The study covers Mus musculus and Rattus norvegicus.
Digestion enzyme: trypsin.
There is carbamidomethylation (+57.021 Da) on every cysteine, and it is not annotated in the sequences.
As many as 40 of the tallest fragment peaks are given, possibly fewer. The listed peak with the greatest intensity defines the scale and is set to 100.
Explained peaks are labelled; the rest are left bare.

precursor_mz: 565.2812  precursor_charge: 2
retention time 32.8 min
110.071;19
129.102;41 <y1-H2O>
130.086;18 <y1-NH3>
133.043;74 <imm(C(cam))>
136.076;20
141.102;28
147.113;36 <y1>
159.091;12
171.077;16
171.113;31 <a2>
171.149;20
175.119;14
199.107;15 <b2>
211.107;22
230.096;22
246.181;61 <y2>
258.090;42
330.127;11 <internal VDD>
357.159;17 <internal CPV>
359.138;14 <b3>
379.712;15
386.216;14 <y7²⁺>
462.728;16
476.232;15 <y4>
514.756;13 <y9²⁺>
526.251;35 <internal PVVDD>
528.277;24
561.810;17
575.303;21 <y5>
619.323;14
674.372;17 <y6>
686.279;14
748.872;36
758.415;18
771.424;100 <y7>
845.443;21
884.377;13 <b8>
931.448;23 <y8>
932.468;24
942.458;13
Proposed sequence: TPCPVVDDVK, 0.99
Monoisotopic mass: 1128.5485 Da; Error: -0.6 ppm; Intensity explained: 57%